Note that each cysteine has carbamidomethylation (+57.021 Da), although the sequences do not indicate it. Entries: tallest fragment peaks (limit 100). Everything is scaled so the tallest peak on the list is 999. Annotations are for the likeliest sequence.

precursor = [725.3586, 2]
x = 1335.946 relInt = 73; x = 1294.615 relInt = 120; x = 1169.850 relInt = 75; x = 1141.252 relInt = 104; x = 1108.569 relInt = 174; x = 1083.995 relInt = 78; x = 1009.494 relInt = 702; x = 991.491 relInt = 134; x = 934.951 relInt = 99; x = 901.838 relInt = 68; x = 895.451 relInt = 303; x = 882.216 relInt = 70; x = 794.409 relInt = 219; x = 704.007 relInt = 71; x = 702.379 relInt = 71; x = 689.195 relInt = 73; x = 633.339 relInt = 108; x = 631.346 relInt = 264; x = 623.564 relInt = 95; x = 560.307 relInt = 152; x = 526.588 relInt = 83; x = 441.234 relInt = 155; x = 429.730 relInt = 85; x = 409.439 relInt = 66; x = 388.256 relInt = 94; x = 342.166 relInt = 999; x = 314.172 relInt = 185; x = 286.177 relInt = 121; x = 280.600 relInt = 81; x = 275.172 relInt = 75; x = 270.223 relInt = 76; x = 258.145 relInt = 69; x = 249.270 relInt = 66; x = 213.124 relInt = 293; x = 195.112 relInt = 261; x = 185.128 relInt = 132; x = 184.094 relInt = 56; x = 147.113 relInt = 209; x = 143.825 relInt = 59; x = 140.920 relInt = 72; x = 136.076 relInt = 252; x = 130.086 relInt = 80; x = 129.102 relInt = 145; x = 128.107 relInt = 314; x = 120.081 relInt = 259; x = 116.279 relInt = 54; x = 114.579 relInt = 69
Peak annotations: {"y1 +K": 147.113, "y2 +Q": 275.172, "y3 +L": 388.256, "y5 +GD": 560.307, "y6 +A": 631.346, "y7 +Y": 794.409, "y8 +T": 895.451, "y9 +N": 1009.494, "y10 +V": 1108.569, "y12 +GE": 1294.615, "b2 +[+42.0106]-LG": 213.124, "b3 +E": 342.166, "b4 +V": 441.234, "y1-H2O": 129.102, "y1-NH3": 130.086, "y2-NH3": 258.145, "y9-H2O": 991.491, "b2-H2O": 195.112, "a1": 128.107, "a2": 185.128, "a3": 314.172, "imm Y": 136.076}
First choice: [+42.0106]-LGEVNTYAGDLQK
Match confidence: fairly confident, 90%
Molecular formula: C63H100N16O23; Error: -8.3 ppm; Backbone bonds with an ion: 11 of 12; Protein's organism: Homo sapiens; Neutral mass: 1448.703 Da; Residues whose order the peaks leave open: G9-D10

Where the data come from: Sample from Homo sapiens. Cleavage enzyme: trypsin. The method of fragmentation was HCD.